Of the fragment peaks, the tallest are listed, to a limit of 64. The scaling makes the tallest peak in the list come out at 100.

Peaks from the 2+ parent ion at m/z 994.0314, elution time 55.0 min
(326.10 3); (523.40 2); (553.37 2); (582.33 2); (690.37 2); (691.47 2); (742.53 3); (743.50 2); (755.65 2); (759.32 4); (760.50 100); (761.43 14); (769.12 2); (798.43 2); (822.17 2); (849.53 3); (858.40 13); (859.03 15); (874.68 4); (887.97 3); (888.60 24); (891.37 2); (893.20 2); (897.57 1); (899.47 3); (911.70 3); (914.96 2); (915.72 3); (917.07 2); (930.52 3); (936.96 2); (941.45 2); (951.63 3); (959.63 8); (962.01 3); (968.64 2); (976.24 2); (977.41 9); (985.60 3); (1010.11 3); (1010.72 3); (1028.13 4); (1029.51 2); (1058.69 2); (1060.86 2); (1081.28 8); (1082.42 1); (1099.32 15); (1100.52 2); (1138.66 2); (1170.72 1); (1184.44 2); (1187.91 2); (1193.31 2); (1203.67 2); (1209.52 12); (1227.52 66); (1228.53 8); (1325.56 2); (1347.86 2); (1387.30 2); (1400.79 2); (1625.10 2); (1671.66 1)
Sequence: AASISAVSLEVAQPGPSSGPR(+6.02) (0.90)
Modifications: a heavy SILAC label on R21
Precursor mass error: +0.3 ppm
Matched intensity: 65%
Bond coverage: 3 of 20
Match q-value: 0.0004
Source protein: Basement membrane-specific heparan sulfate proteoglycan core protein (Hspg2, E9PZ16)
Location: 1503-1523
Taxon: Mus musculus
Stretches of unproven order: A1-V11, P14-R21
Fragment annotation:
- 326.10: b4-NH3
- 760.50: y8
- 761.43: y8 isotope
- 888.60: y9
- 959.63: y10
- 1081.28: b12-H2O
- 1082.42: b12-H2O isotope
- 1099.32: b12
- 1100.52: b12 isotope
- 1209.52: b13-H2O
- 1227.52: b13
- 1228.53: b13 isotope

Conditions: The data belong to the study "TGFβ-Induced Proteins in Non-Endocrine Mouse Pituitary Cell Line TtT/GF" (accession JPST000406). The origin of the sample is Mus musculus. Recorded for this sample: strain: TtT/GF; material: cultured cells; silac mix: vehicle (light) and TGFβ (heavy); fraction: fraction 12. The protein sample was treated with trypsin for digestion. Instrument | LTQ Orbitrap. Expect fragment mass errors of up to 0.5 m/z.